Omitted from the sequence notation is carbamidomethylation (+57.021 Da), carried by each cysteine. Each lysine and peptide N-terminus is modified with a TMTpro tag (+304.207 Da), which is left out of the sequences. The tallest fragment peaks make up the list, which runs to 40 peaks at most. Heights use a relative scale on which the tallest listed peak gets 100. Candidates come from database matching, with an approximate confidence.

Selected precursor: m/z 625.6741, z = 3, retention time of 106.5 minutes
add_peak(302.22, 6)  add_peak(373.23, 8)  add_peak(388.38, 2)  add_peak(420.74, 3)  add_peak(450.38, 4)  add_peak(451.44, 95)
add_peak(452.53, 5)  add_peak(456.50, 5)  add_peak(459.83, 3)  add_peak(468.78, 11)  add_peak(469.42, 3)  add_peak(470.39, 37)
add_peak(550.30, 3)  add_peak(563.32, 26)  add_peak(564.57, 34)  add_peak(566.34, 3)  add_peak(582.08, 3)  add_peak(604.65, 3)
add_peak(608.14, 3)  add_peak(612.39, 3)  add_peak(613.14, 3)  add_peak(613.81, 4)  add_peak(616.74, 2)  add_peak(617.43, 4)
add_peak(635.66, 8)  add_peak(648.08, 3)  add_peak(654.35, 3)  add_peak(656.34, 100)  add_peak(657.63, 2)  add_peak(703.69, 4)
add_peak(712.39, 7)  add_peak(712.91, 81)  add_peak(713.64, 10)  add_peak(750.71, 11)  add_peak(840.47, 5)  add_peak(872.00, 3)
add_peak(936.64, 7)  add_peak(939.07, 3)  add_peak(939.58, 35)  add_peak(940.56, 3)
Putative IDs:
1. FNCNVWDALK 99%
PTMs: only the fixed ones
Formula: C73[13C]14H133N17[15N]4O22S
Monoisotopic mass: 1874.0006 Da
Matched intensity: 67%
Bond coverage: 6 of 9
Source protein: Guanine nucleotide-binding protein G(I)/G(S)/G(T) subunit beta-1 (Gnb1, P62874)
Taxon: Mus musculus
Measured neutral mass: 1874.000 Da
Residues the ladder does not order: F1-N4
What each peak is:
451.44 → y1
468.78 → y5²⁺
470.39 → b5²⁺
563.32 → b6²⁺
564.57 → y2
635.66 → y3
656.34 → b8²⁺
750.71 → y4
840.47 → b4
936.64 → y5
939.58 → b5
940.56 → b5 isotope

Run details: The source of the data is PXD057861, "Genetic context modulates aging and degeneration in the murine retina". Organism(s): Mus musculus. Sample conditions: material: retina; mixed conditions: nine mouse strains at 4, 12 and 18 months, both sexes, plus pooled carrier channel. The protease here was trypsin. Precursors were fragmented using CID; instrument: Orbitrap Eclipse. Fragment masses are of low resolution, good to about 0.5 m/z.